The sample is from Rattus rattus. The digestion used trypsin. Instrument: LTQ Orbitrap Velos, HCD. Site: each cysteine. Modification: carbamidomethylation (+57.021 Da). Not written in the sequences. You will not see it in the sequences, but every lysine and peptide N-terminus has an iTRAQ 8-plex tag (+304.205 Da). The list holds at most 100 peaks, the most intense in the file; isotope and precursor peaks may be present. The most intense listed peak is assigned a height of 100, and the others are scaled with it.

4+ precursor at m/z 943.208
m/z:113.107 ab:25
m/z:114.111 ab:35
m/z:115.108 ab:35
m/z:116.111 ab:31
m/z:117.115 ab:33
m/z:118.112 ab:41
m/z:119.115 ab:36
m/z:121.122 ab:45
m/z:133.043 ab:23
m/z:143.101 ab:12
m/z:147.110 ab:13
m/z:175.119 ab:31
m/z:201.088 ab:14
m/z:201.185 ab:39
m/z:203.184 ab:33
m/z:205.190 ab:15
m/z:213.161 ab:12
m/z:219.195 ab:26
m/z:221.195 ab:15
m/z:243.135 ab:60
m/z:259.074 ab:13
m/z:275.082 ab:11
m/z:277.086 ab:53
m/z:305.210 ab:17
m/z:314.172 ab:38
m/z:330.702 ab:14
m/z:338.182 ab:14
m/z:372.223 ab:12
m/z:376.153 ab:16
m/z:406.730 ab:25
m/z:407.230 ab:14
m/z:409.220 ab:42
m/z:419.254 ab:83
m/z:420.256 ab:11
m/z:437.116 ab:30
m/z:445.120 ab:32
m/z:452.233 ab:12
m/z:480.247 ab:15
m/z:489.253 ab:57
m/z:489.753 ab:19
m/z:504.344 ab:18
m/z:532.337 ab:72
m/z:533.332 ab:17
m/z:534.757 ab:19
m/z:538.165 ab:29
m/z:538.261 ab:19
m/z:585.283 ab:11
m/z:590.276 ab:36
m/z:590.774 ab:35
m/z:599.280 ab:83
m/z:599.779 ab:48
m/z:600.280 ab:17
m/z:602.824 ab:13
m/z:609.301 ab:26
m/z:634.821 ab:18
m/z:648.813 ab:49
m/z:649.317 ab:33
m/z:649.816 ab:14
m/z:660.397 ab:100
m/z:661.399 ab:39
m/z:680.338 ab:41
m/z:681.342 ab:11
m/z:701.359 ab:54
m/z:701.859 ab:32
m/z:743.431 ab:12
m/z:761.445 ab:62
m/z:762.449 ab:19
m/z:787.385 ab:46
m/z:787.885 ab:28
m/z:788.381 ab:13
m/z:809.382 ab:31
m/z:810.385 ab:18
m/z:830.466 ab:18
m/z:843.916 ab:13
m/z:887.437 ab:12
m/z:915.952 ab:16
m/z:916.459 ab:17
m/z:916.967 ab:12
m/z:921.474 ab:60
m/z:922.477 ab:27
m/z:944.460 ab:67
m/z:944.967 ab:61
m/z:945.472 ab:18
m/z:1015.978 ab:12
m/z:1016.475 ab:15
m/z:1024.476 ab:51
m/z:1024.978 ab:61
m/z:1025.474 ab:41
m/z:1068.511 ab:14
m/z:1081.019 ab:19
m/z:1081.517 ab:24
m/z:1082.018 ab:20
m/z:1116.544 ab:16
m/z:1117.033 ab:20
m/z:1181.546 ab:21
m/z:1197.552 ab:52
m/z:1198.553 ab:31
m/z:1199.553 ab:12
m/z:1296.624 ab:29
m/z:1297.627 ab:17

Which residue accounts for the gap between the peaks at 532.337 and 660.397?
The interval measures 128.060 and matches glutamine (Q), residue mass 128.059.

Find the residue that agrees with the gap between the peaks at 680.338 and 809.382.
The gap is 129.044, which matches glutamate (E), residue mass 129.043.

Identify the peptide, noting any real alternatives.
NLQTCM(ox)EVLEALCGGSLGDCKEAAEAYR (99%)

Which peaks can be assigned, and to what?
113.107 → reporter ion
114.111 → reporter ion
115.108 → reporter ion
116.111 → reporter ion
117.115 → reporter ion
118.112 → reporter ion
119.115 → reporter ion
121.122 → reporter ion
133.043 → imm C(cam)
175.119 → y1
201.088 → internal-EA
213.161 → internal-VL
243.135 → internal-LE
259.074 → internal-M(ox)E-H2O
275.082 → internal-CGG
277.086 → internal-M(ox)E
305.210 → intact tag
314.172 → internal-LEA
338.182 → y2
376.153 → internal-M(ox)EV
409.220 → y3
419.254 → b1
420.256 → b1 isotope
437.116 → internal-CM(ox)E
504.344 → a2
532.337 → b2
533.332 → b2 isotope
538.165 → internal-TCM(ox)E
538.261 → y4
609.301 → y5
660.397 → b3
661.399 → b3 isotope
680.338 → y6
681.342 → y6 isotope
701.359 → y9²⁺
701.859 → y9²⁺ isotope
743.431 → b4-H2O
761.445 → b4
762.449 → b4 isotope
787.385 → y11²⁺
787.885 → y11²⁺ isotope
788.381 → y11²⁺ 2nd isotope
809.382 → y7
810.385 → y26⁴⁺
843.916 → y12²⁺
887.437 → y13²⁺
915.952 → y14²⁺
916.459 → y14²⁺ isotope
916.967 → y14²⁺ 2nd isotope
921.474 → b5
922.477 → b5 isotope
1015.978 → y16-NH3²⁺
1016.475 → y16-NH3²⁺ isotope
1024.476 → y16²⁺
1024.978 → y16²⁺ isotope
1025.474 → y16²⁺ 2nd isotope
1068.511 → b6
1081.019 → y17²⁺
1081.517 → y17²⁺ isotope
1082.018 → y17²⁺ 2nd isotope
1116.544 → y18²⁺
1117.033 → y18²⁺ isotope
1197.552 → b7
1198.553 → b7 isotope
1199.553 → b7 2nd isotope
1296.624 → b8
1297.627 → b8 isotope